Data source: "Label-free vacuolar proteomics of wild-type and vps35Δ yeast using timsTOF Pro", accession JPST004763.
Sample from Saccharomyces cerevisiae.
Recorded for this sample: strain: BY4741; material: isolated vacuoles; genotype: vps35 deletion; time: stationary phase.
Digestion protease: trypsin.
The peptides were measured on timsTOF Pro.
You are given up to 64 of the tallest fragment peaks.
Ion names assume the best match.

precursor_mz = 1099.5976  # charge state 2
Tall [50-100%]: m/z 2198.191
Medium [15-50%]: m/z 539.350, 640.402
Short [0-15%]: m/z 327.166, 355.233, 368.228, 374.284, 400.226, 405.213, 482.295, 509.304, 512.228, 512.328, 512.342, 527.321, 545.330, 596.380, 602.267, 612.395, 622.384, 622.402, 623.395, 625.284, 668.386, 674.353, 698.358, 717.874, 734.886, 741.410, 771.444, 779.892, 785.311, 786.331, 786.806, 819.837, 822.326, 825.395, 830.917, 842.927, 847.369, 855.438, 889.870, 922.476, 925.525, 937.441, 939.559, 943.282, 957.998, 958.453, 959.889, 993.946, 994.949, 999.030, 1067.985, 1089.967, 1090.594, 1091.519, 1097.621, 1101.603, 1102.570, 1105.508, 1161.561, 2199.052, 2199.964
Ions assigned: y_5 545.330, y_15^2 779.892, b_5 539.350, b_6 640.402, b_9 925.525, y_5-18 527.321, b_6-18 622.384, prec-18^2 1090.594, LLQ internal 355.233
Candidate sequences:
  ILLQATPSTLSGDQVEGDLLK, 60%
  another sequence or form, 40%
Precursor neutral mass: 2197.181 Da